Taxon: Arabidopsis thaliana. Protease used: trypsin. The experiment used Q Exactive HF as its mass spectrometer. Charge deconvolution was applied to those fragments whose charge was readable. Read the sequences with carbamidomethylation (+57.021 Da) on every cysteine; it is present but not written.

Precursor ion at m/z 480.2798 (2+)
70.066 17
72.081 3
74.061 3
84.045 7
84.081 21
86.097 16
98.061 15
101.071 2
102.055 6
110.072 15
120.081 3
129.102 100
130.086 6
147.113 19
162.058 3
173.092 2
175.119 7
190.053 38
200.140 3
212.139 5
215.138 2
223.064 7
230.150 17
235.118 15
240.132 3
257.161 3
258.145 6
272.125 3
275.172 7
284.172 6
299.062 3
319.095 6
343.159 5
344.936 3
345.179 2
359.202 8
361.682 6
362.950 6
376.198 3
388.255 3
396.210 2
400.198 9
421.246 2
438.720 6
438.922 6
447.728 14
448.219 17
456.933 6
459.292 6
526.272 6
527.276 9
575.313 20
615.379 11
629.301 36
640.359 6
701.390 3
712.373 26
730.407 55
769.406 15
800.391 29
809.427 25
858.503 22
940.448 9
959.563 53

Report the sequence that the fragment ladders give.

Neutral precursor mass: 958.545 Da, from m/z 480.2798 at charge 2+.

With water plus a proton (19.018) as the starting point, the y ladder from the C-terminus reads:
y1 147.113: +128.095 = K
y2 275.172: +128.059 = Q
y3 388.255: +113.083 = L/I
y4 459.292: +71.037 = A
y(n) 615.379: +156.087 = possibly R, or G + V (order not shown)
y(n) 730.407: +115.028 = a gap consistent with D
y(n) 858.503: +128.096 = K
From the final y ion to the whole peptide (MH+): 101.05 = T

With a proton (1.007) as the starting point, the b ladder from the N-terminus reads:
b2 230.150: +229.143 = possibly K + T (order not shown)
b3 345.179: +115.029 = a gap consistent with D

Reading, N- to C-terminus: TK(115.029 Da)(156.087 Da)ALQK (unresolved stretches are given as masses). L is written for L/I.

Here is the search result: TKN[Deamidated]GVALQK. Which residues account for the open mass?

N[Deamidated] accounts for the 115.029 gap (calc. 115.027).
GV accounts for the 156.087 gap (calc. 156.090).
Whole peptide: calculated 958.545 Da, measured 958.545.

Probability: 99%
Peak labels: y1 = 147.113 | y2 = 275.172 | y3 = 388.255 | y4 = 459.292 | y6 = 615.379 | y7 = 730.407 | y8 = 858.503 | b2 = 230.150 | b3 = 345.179 | y1-H2O = 129.102 | y1-NH3 = 130.086 | y2-H2O = 257.161 | y2-NH3 = 258.145 | y8-NH3^2 = 421.246 | b2-H2O = 212.139 | a1 = 74.061 | internal-N[Deamidated]GV = 272.125 | internal-N[Deamidated]GVA = 343.159 | imm V = 72.081 | imm Q-NH3 = 84.045 | imm K-NH3 = 84.081 | imm L/I = 86.097 | imm Q = 101.071